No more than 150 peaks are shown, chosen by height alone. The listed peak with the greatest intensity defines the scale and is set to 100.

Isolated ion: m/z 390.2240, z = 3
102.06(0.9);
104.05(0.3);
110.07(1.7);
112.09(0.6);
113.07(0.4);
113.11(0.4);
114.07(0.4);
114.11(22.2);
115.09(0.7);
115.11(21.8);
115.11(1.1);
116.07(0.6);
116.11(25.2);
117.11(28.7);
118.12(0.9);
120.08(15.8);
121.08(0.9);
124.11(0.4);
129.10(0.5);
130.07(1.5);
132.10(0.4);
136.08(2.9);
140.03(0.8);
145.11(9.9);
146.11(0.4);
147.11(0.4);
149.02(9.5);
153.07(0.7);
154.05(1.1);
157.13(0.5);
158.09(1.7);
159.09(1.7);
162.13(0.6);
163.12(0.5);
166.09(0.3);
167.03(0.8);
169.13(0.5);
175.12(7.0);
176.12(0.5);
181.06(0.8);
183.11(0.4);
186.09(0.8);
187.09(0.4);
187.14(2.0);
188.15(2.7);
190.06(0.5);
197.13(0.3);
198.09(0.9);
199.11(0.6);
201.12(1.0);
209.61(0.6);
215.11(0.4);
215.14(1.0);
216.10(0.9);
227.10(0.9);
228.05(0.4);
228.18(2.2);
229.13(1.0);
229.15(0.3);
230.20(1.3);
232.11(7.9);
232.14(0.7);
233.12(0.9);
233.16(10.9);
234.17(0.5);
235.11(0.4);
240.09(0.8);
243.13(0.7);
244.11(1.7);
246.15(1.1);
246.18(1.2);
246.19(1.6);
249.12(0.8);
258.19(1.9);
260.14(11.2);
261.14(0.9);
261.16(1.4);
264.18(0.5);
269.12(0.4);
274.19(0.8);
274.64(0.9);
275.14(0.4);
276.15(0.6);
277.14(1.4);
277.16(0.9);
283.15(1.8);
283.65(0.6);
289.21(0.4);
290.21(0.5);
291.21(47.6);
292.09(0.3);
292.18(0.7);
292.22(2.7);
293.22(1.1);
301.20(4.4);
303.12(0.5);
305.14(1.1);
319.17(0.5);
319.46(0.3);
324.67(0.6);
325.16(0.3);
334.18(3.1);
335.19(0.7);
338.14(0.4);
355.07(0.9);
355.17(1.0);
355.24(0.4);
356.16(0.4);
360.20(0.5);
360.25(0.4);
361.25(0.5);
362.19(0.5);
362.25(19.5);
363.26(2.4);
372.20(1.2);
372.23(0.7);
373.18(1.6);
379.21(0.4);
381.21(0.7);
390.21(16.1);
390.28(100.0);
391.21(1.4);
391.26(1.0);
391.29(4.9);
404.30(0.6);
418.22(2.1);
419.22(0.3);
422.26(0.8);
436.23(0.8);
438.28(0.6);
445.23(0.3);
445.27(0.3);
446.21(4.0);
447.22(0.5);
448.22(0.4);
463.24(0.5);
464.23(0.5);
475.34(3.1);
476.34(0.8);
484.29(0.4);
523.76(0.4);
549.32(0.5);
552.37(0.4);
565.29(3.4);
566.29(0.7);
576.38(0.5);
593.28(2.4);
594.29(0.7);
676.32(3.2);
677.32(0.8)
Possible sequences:
#1 (itraq4)-DWFTLAK(itraq4) (prob. 98%)
Monoisotopic mass: 1167.6532 Da
Mass error: -2.6 ppm
Matched intensity: 50%
Species: Mus musculus
Precursor neutral mass: 1167.650 Da
Order taken from the database: none
Marked peaks: {"114.11": "reporter", "115.11": "reporter", "115.11": "reporter", "116.11": "reporter", "117.11": "reporter", "118.12": "reporter+i", "120.08": "F immonium", "121.08": "F immonium+i", "145.11": "whole tag", "146.11": "whole tag+i", "159.09": "W immonium", "187.14": "int(TL-28)", "197.13": "int(TL-18)", "215.14": "int(TL)", "232.14": "a1", "249.12": "int(FT)", "260.14": "b1", "261.14": "b1+i", "274.19": "y1-17", "291.21": "y1", "292.22": "y1+i", "293.22": "y1+2i", "362.25": "y2", "363.26": "y2+i", "418.22": "a2", "419.22": "a2+i", "446.21": "b2", "447.22": "b2+i", "475.34": "y3", "476.34": "y3+i", "565.29": "a3", "566.29": "a3+i", "576.38": "y4", "593.28": "b3", "594.29": "b3+i", "676.32": "b4-18", "677.32": "b4-18+i"}

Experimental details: The origin of the sample is Mus musculus. Digestion was done with trypsin. The spectra were recorded on Q Exactive.